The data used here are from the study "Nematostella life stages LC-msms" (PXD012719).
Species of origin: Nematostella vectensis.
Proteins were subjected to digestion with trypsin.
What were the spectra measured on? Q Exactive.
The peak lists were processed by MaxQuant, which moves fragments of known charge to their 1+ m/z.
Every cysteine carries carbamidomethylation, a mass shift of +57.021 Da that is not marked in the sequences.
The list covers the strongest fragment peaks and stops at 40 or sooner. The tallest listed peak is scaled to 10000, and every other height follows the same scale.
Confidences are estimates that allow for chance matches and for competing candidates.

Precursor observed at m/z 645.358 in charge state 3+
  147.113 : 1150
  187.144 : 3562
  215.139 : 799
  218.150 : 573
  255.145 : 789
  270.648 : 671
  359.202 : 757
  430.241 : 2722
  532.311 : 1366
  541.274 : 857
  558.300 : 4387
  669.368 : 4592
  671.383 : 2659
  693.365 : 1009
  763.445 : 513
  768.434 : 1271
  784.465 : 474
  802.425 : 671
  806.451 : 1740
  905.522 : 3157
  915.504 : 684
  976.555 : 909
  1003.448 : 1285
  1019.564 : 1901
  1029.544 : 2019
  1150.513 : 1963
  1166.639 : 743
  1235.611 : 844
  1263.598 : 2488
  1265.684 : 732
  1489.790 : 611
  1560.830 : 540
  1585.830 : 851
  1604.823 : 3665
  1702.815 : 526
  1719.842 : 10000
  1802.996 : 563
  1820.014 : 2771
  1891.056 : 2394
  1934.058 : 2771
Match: (+43.01)-APIRPDLVNFVHSNIAK
Estimated confidence: moderate
Assigned peaks:
147.113 → y1
218.150 → y2
532.311 → y5
669.368 → y6
693.365 → b6
768.434 → y7
802.425 → b14^2
806.451 → b7
905.522 → b8
915.504 → y8
1019.564 → b9
1029.544 → y9
1166.639 → b10
1489.790 → b13
1585.830 → b14-H2O
1802.996 → y16-NH3
1820.014 → y16
1934.058 → prec